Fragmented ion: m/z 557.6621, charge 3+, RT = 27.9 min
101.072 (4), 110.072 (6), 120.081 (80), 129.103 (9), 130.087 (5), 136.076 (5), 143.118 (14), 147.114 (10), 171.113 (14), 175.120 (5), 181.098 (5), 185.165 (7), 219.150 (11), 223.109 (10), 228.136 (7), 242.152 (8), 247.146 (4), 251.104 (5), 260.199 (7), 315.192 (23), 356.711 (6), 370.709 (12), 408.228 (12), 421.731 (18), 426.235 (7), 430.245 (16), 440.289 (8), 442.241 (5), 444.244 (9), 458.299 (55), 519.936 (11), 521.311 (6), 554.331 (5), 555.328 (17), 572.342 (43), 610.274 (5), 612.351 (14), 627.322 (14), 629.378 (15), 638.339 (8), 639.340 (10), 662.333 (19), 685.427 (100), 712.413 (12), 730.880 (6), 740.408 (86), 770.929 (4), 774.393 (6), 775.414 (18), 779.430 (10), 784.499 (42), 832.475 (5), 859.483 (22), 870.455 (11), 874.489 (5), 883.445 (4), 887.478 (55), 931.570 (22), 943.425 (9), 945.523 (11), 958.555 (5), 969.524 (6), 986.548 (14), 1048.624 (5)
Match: IGRIDGQFVINPTIK 99%
Chemical formula: C76H127N21O21
Protein match: Polyribonucleotide nucleotidyltransferase (pnp, Q72ER6)
Neutral mass: 1669.964 Da
Peak labels:
  685.427 y6
  740.408 b7
  120.081 imm F
  458.299 y4
  887.478 b8
  572.342 y5
  784.499 y7
  859.483 a8
  931.570 y8
  555.328 b5
  171.113 b2
  986.548 b9
  143.118 a2
  612.351 b6
  370.709 b7++
  712.413 a7
  219.150 internal FV-CO
  870.455 b8-NH3
  147.114 y1
  444.244 b8++
  129.103 y1-H2O
  440.289 y4-H2O
  426.235 internal INPT
  228.136 internal IN
  260.199 y2
  521.311 y9-H2O++
  969.524 b9-NH3
  442.241 internal GRID
  130.087 y1-NH3
  958.555 a9
  554.331 y5-H2O
  770.929 y14-NH3++
  101.072 imm Q
  247.146 internal FV

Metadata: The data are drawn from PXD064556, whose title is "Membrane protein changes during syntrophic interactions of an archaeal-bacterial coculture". The study's record names Nitratidesulfovibrio vulgaris str. Hildenborough and Methanococcus maripaludis S2. Sample conditions: material: whole cells; medium: CCMA medium, anaerobic, 37 °C; time: stationary phase. Digestion protease: trypsin. MS/MS on Orbitrap Exploris 480, fragmentation by HCD.